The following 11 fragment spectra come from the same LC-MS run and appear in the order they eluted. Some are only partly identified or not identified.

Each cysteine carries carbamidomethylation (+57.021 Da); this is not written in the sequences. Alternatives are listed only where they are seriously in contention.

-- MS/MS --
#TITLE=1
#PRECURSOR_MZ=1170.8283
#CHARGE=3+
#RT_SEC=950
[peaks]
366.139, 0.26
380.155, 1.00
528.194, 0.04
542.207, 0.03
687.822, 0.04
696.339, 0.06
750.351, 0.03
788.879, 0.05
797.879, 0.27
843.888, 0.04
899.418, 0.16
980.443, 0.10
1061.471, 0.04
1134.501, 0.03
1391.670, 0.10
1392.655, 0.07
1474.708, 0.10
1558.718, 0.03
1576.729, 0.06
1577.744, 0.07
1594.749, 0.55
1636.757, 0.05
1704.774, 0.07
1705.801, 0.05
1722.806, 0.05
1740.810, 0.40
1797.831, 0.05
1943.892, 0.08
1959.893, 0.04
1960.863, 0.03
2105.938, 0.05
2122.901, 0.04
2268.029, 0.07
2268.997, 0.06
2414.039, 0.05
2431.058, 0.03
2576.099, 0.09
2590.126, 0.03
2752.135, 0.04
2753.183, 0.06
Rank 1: no reliable match

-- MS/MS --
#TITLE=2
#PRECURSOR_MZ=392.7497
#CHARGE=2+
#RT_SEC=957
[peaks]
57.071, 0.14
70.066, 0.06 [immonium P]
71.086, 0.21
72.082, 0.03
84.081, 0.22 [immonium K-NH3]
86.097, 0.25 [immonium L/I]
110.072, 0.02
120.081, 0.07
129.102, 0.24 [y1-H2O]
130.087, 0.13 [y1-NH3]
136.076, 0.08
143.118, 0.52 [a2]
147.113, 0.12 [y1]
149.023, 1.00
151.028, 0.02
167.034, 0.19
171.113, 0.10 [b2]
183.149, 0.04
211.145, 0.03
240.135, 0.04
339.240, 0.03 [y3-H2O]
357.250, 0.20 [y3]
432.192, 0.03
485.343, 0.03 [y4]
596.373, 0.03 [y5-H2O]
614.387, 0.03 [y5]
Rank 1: GLEKPIK, probability 0.85
Monoisotopic mass: 783.4854 Da
Bonds covered: 4 of 6

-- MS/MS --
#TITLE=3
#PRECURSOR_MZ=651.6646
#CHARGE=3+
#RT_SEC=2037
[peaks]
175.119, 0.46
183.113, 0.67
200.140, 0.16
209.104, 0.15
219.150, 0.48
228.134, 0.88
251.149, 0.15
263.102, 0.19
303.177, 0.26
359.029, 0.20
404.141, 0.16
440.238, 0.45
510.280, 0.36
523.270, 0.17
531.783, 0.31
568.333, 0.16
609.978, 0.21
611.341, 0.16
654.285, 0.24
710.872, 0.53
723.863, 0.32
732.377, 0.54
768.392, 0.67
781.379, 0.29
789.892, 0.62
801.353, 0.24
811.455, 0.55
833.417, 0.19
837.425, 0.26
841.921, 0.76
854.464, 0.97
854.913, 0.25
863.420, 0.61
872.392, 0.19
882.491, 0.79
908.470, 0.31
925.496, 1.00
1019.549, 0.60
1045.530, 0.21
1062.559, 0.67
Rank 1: no reliable match

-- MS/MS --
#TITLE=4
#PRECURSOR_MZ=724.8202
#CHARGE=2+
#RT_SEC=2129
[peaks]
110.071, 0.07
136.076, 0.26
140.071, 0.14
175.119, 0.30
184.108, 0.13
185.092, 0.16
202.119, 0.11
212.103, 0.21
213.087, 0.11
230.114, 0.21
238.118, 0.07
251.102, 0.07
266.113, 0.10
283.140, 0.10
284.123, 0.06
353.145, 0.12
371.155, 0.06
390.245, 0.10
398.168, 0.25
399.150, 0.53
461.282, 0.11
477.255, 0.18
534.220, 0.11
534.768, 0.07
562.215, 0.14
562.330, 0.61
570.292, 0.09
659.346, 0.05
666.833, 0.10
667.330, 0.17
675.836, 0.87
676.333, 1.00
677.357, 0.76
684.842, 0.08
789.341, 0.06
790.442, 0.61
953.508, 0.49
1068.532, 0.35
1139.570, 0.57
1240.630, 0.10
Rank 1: unknown

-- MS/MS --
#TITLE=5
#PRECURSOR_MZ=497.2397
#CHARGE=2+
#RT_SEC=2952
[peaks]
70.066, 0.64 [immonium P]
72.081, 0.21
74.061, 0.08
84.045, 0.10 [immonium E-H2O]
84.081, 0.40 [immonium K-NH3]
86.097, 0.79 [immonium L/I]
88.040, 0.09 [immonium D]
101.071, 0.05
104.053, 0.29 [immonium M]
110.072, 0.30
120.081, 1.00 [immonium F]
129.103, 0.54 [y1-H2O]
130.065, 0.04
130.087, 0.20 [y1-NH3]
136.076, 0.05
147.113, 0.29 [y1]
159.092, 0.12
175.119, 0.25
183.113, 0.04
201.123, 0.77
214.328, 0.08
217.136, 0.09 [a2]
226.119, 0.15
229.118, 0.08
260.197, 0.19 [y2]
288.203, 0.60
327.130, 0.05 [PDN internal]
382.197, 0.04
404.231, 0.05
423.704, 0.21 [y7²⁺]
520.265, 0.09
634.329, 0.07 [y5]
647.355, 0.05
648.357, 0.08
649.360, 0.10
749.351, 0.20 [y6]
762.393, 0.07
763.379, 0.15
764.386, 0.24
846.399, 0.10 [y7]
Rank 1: FPDNMELK, probability 0.90
Monoisotopic mass: 992.4637 Da
Bonds covered: 5 of 7

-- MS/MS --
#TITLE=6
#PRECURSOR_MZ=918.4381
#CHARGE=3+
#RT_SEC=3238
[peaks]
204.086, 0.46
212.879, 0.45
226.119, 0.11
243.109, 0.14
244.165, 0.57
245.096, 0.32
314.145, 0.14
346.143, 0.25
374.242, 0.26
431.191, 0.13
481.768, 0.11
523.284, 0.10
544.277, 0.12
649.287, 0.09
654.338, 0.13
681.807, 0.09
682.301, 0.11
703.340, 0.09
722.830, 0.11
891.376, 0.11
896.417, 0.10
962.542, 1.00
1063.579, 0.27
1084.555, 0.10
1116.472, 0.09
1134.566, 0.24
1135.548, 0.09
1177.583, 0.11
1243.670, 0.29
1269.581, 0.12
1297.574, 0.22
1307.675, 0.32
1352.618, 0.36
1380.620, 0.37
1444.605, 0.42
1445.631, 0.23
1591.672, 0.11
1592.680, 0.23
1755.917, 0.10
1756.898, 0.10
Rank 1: unassigned

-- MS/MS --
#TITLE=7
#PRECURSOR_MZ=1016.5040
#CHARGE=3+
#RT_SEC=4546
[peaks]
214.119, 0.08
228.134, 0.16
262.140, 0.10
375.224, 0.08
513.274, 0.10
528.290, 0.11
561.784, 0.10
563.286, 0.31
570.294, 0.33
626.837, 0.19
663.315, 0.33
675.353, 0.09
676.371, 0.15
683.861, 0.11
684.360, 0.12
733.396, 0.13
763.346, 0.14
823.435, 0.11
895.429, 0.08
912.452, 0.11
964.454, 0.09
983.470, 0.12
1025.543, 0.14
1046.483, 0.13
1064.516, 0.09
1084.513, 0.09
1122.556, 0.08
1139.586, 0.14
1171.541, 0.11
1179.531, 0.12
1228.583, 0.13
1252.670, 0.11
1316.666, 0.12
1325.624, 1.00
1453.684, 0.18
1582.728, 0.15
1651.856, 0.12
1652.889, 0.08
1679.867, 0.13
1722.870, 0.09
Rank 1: unassigned

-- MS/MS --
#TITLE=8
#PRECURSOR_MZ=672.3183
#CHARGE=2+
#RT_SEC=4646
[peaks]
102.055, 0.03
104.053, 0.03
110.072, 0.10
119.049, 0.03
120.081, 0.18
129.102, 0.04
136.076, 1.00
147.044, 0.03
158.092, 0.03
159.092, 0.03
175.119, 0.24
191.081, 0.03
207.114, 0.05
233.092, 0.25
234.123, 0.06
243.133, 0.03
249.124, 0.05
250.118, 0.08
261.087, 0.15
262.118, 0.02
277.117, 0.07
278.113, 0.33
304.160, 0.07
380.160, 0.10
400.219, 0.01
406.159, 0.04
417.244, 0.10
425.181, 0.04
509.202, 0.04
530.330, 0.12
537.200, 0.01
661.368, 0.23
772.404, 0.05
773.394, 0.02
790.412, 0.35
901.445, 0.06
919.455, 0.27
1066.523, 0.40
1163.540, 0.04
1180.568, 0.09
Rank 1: unknown

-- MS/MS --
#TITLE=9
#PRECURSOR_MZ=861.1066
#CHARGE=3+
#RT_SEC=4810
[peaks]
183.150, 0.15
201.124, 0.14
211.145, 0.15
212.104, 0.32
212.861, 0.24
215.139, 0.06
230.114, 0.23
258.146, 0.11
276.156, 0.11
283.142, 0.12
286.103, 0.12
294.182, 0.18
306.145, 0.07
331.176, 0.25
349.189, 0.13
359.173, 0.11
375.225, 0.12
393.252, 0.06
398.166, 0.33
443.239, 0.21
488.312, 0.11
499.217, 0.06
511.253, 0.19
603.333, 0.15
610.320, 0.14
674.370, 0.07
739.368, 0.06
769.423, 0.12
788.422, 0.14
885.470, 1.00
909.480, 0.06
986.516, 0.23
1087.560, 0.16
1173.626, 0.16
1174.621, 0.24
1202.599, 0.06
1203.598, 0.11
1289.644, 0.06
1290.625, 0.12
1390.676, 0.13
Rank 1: no reliable match

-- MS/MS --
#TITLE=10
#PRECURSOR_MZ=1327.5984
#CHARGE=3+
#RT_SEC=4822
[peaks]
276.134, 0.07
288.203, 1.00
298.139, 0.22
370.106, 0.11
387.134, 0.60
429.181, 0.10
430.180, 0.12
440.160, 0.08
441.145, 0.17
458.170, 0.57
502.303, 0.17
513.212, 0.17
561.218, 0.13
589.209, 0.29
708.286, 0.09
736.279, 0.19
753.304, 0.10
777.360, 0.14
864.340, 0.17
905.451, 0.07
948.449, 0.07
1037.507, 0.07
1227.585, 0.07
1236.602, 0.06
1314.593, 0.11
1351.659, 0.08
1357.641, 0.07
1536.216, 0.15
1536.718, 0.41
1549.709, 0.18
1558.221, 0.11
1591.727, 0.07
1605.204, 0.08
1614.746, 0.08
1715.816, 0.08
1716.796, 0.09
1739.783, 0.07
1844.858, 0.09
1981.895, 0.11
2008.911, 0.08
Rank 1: none found

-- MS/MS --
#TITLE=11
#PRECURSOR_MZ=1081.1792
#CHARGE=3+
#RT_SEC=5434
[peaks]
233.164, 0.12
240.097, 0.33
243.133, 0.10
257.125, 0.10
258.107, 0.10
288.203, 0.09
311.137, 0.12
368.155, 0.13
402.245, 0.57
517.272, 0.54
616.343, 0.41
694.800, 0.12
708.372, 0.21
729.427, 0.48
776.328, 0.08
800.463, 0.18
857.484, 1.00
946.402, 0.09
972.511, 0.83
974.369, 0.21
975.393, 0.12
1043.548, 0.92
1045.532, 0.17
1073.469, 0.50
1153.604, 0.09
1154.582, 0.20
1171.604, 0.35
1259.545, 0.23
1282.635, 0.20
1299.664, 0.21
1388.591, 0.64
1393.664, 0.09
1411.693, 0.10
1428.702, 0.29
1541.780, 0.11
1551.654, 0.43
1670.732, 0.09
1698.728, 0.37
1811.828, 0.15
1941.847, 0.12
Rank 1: unidentified
A peptide near this m/z would explain some peaks: DGVTWYDHVWEYFIEQQADGALVDNLR, 3+, precursor 1080.51. Ions: 288.203 -> y2; 402.245 -> y3; 517.272 -> y4; 616.343 -> y5; 729.427 -> y6; 800.463 -> y7; 857.484 -> y8; 972.511 -> y9; 1043.548 -> y10; 1073.469 -> b9; 1171.604 -> y11; 1259.545 -> b10; 1299.664 -> y12; 1388.591 -> b11; 1428.702 -> y13; 1551.654 -> b12; 1698.728 -> b13

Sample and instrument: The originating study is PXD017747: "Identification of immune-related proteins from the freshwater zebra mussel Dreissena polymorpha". Sample: Dreissena polymorpha. enzyme=trypsin. Note that the instrument was Q Exactive HF.